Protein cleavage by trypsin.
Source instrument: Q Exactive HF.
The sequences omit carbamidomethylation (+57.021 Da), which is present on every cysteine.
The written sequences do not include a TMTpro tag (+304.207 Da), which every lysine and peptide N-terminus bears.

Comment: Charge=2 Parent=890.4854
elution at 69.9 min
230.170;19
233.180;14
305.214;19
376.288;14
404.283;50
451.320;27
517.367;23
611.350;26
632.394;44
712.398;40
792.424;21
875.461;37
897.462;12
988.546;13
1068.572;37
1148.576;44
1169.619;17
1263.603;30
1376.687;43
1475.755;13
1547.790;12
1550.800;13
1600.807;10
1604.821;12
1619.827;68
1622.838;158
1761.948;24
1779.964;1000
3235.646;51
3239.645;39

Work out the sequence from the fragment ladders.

For precursor m/z 890.4854 and charge 2+: neutral mass 1778.956 Da.

With water plus a proton (19.018) as the starting point, the y ladder from the C-terminus reads:
y1 451.320: +432.302 = K(+304.21)
y2 611.350: +160.030 = C(+57.02)
y3 712.398: +101.048 = T
y4 875.461: +163.063 = Y
y5 988.546: +113.085 = L/I
y6 1148.576: +160.030 = C(+57.02)
y7 1263.603: +115.027 = D
y8 1376.687: +113.084 = L/I
Intact peptide (MH+) less the final y ion: 403.28 = V with the terminal +304.21

Take a proton (1.007) as the start and read the b series from the N-terminus:
b1 404.283: +403.276 = V with the terminal +304.21
b2 517.367: +113.084 = L/I
b3 632.394: +115.027 = D
b4 792.424: +160.030 = C(+57.02)
b6 1068.572: +276.148 = possibly L/I + Y
b7 1169.619: +101.047 = T
The gap from the last b ion to the whole peptide (MH+, less water) is 592.33, which corresponds to possibly C(+57.02) + K(+304.21)

The matched peptide is VIDCLYTCK, calculated mass 1778.956 Da. Telling L from I takes more than these masses.

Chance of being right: 99%
Identified fragments: 305.214 = whole tag; 376.288 = a1+; 404.283 = b1+; 451.320 = y1+; 517.367 = b2+; 611.350 = y2+; 632.394 = b3+; 712.398 = y3+; 792.424 = b4+; 875.461 = y4+; 988.546 = y5+; 1068.572 = b6+; 1148.576 = y6+; 1169.619 = b7+; 1263.603 = y7+; 1376.687 = y8+; 1779.964 = precursor+